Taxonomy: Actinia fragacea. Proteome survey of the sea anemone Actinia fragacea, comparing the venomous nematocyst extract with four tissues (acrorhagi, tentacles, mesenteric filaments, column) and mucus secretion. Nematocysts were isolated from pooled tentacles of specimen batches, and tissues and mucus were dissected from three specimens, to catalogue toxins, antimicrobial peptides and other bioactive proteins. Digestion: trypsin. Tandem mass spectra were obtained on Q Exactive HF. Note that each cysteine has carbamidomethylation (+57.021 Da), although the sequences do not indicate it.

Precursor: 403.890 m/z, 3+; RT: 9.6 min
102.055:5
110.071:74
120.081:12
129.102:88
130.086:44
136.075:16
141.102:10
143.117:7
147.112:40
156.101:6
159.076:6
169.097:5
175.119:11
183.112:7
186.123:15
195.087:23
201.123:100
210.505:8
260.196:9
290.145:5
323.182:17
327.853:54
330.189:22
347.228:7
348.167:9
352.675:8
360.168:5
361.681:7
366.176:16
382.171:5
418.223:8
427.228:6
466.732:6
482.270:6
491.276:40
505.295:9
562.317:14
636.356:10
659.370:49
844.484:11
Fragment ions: [(147.112, "y1"), (260.196, "y2"), (347.228, "y3"), (505.295, "y5"), (562.317, "y6"), (659.370, "y7"), (330.189, "y7++"), (844.484, "y9"), (491.276, "y10++"), (327.853, "y10+++"), (366.176, "b3"), (129.102, "y1-H2O"), (130.086, "y1-NH3"), (482.270, "y10-H2O++"), (348.167, "b3-H2O"), (466.732, "b10-H2O++"), (201.123, "a2"), (159.076, "int. SA"), (186.123, "int. GK"), (195.087, "int. HG"), (323.182, "int. HGK"), (110.071, "immonium H")]
Proposed sequence: DIHGKPGSASLK
Chance of being right: 0.99
Runners-up: none in contention
Modifications: none
Calculated mass: 1208.6513 Da
Explained intensity: 82%
Backbone bonds with an ion: 8 of 11
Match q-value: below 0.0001
Protein match: Microtubule-associated protein futsch-like isoform X1 (LOC116292168, A0A6P8HHH8)
Position in protein: 1298-1309
Residues whose order the peaks leave open: D1-I2, G4-K5, S8-A9